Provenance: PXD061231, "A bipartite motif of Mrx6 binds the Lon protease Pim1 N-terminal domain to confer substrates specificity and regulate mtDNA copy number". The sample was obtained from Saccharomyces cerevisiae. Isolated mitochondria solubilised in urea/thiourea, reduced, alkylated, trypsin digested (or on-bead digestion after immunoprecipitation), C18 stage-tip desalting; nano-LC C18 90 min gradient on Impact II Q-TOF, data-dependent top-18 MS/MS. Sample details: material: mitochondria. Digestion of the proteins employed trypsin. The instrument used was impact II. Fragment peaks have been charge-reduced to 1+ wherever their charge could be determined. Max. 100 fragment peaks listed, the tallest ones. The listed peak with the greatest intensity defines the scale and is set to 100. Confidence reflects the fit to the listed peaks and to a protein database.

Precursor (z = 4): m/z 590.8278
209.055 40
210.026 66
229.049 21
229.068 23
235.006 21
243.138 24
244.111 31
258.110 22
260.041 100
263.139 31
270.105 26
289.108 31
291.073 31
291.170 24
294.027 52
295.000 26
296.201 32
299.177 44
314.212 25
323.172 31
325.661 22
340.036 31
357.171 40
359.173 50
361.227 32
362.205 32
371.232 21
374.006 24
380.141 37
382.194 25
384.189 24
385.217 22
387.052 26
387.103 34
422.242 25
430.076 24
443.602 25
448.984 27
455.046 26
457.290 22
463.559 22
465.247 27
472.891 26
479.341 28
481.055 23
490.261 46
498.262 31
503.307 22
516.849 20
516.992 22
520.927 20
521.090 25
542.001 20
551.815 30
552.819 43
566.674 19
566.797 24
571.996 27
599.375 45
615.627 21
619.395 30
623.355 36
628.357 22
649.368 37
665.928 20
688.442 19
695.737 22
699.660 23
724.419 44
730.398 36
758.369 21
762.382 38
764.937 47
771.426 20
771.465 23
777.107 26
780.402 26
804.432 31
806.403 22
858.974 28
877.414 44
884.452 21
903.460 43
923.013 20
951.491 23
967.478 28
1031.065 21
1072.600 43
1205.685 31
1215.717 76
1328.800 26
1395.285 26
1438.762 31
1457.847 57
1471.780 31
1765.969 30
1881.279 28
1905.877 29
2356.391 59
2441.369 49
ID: SIVAQFDAAELITQREIISQK [0.90]
Modifications: none
Chemical formula: C104H174N28O34
Calculated monoisotopic mass: 2359.2747 Da
Intensity explained: 14%
Backbone bonds with an ion: 8 of 20
Measured neutral mass: 2359.282 Da
Fragment annotation:
- 1215.717: y10+
- 1457.847: y12+
- 764.937: y13++
- 903.460: b9+
- 362.205: y3+
- 551.815: y9++
- 1328.800: y11+
- 443.602: y11+++
- 628.357: b6-H2O+
- 371.232: b4+
- 1031.065: y18++
- 923.013: y16-NH3++